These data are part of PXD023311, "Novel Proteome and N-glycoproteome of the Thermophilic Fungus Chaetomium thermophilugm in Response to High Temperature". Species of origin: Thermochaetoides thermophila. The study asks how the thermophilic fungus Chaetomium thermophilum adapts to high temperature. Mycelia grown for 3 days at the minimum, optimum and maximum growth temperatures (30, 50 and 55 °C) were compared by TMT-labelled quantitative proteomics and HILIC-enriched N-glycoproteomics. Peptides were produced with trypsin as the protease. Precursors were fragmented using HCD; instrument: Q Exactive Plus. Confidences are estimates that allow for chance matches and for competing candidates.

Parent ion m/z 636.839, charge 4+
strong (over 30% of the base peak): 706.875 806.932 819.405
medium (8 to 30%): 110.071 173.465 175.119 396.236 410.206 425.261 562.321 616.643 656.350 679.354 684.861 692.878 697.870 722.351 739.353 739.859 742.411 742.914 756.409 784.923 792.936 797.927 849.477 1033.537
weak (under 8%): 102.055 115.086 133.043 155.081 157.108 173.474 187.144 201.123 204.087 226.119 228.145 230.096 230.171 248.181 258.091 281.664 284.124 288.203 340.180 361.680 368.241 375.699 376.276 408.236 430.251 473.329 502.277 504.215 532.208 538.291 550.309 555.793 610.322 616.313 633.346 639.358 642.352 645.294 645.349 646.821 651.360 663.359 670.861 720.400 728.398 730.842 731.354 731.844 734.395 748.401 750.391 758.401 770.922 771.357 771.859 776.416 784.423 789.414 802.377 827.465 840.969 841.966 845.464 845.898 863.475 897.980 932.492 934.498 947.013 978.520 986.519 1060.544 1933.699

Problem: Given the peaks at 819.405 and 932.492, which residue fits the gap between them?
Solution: Subtraction gives 113.087, which matches the residue mass of leucine or isoleucine (L/I) (113.084).

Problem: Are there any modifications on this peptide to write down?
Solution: Yes, it is modified: carbamidomethylation on C19.

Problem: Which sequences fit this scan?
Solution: RAPAPGEAPRPPNTVTIPC[Carbamidomethyl]HHIR
Match confidence: very high, 99%

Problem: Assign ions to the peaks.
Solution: y1 175.119 | y2 288.203 | y3 425.261 | y4 562.321 | y4++ 281.664 | y5 722.351 | y5++ 361.680 | y6 819.405 | y6++ 410.206 | y7 932.492 | y8 1033.537 | y15++ 897.980 | y20++++ 555.793 | b2 228.145 | b4 396.236 | b6 550.309 | b7 679.354 | b7++ 340.180 | b8 750.391 | b8++ 375.699 | b10++ 502.277 | b13++ 656.350 | b14++ 706.875 | b15++ 756.409 | b16++ 806.932 | b16+++ 538.291 | b17++ 863.475 | b20++ 1060.544 | y1-H2O 157.108 | y3-NH3 408.236 | y6-NH3 802.377 | b10-NH3 986.519 | b14-H2O++ 697.870 | b16-H2O++ 797.927 | a4 368.241 | a7 651.360 | int. PG 155.081 | int. TV 201.123 | int. APG 226.119 | int. PC[Carbamidomethyl]-CO 230.096 | int. PC[Carbamidomethyl] 258.091 | int. PGE 284.124 | int. PC[Carbamidomethyl]HH 532.208 | int. PPNTVT 610.322 | int. PC[Carbamidomethyl]HHI 645.294 | int. PRPPNT 663.359 | immonium E 102.055 | immonium H 110.071 | immonium C(cam) 133.043